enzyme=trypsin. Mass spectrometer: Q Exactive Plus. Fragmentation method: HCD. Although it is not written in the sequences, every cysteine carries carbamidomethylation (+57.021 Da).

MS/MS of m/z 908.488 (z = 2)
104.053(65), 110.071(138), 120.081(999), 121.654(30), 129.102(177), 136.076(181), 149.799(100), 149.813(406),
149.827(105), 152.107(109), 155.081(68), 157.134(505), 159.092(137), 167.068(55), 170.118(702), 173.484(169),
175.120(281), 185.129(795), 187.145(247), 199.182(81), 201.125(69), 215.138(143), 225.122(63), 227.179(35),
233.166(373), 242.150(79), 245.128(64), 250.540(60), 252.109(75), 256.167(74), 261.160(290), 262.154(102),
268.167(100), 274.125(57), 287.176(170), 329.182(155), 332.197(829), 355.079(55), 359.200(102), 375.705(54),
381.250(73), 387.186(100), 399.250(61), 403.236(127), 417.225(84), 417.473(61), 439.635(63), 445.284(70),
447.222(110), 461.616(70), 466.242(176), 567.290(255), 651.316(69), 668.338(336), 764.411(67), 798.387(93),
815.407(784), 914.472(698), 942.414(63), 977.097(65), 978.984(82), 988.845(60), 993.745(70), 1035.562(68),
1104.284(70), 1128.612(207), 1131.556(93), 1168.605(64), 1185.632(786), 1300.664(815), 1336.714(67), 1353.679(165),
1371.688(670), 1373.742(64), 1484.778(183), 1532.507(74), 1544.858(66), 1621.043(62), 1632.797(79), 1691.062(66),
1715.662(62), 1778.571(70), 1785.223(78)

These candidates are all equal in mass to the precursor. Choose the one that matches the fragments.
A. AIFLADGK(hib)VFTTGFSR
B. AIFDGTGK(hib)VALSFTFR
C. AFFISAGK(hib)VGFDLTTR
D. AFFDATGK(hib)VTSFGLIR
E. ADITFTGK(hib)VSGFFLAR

A = AIFLADGK(hib)VFTTGFSR.

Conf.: probable, 90%
Labelled peaks: F immonium at 120.08 | a2 at 157.13 | y1 at 175.12 | b2 at 185.13 | internal IF-CO at 233.17 | y2-NH3 at 245.13 | internal IF at 261.16 | y2 at 262.15 | b3 at 332.20 | internal DGK(hib) at 387.19 | b4 at 445.28 | internal FLAD at 447.22 | y4 at 466.24 | y5 at 567.29 | y6-NH3 at 651.32 | y6 at 668.34 | y7-NH3 at 798.39 | y7 at 815.41 | y8 at 914.47 | y9 at 1128.61 | y10-NH3 at 1168.61 | y10 at 1185.63 | y11 at 1300.66 | y12-H2O at 1353.68 | y12 at 1371.69 | y13 at 1484.78